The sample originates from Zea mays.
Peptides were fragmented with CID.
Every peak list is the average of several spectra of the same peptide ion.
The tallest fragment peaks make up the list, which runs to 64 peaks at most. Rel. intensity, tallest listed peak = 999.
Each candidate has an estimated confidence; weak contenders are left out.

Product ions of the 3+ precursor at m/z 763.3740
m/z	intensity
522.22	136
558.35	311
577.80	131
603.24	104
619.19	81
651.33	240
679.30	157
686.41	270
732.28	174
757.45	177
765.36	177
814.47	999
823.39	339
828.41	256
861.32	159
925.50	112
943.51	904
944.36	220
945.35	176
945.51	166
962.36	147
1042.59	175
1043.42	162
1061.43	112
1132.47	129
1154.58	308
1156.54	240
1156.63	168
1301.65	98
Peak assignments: {"y8": 814.47, "y9": 943.51, "y5": 558.35, "y6": 686.41, "b8-H2O": 944.36, "y7": 757.45, "b8-NH3": 945.35, "y10": 1042.59, "b6": 732.28, "y11": 1156.63, "b9-H2O": 1043.42, "b7": 861.32, "b8": 962.36, "b10": 1132.47, "b9": 1061.43, "y9-H2O": 925.50, "b5": 603.24}
Leading candidate: IDENMEETVANVEGAQGQLLK (99%)
Modified residues: none | Calculated mass: 2287.1002 Da | Intensity explained: 66% | Bond coverage: 12 of 20 | Order not fixed by the main ion series: I1-M5, G17-K21